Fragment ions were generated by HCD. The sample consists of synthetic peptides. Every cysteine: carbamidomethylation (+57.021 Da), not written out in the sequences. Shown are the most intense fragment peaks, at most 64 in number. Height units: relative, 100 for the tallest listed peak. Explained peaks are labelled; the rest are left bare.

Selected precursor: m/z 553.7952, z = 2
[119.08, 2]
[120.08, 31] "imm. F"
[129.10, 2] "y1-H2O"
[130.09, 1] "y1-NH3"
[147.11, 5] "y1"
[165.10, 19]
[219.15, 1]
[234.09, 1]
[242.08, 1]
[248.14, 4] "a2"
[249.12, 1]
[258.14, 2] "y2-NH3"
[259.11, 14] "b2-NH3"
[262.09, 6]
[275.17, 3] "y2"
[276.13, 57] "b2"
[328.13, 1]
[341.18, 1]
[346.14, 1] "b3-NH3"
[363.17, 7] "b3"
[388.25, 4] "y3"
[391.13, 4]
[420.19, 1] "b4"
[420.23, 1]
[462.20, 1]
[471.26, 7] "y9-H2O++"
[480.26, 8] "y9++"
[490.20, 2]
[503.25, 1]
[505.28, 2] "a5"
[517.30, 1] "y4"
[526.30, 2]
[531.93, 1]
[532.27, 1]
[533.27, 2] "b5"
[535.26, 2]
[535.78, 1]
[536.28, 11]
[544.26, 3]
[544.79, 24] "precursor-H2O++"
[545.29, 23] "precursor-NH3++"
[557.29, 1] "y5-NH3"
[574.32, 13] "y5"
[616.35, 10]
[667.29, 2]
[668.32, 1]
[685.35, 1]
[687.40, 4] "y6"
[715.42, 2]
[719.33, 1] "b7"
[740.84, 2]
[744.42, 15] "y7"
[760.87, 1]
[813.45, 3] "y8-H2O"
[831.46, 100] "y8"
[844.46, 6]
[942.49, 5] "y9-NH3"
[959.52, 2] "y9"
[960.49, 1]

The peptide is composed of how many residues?
10 residues long.

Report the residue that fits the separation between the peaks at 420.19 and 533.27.
The spacing comes out at 113.08. That corresponds to leucine or isoleucine (L/I), residue mass 113.08.

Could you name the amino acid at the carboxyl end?
Lysine, K.

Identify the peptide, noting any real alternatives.
FQSGLGELQK
Probability: 0.99
Could also be: n/a

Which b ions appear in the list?
b2, b3, b4, b5 and b7.

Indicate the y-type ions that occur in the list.
y1, y2, y3, y4, y5, y6, y7, y8 and y9.